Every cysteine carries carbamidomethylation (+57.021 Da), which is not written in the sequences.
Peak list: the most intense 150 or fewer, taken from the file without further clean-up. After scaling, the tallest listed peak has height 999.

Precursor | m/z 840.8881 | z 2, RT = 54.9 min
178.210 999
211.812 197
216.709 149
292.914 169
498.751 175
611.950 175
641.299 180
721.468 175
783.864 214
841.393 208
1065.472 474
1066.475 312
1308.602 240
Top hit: TGQSK[GG]GYGFAEYMK, 60%
Precursor neutral mass: 1679.762 Da
Ion assignments: 641.299 is y5; 1065.472 is y9; 1066.475 is y9 isotope

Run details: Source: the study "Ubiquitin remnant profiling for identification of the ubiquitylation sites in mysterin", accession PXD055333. The material is from Homo sapiens. Sample conditions: strain: HEK293T; material: cells; genotype: mysterin RING finger mutant (H4014N) overexpression; extract: K-ε-GG ubiquitin remnant peptide enrichment. The proteins were cleaved with trypsin. For these measurements the instrument was Orbitrap Fusion Lumos and fragmentation was done by HCD.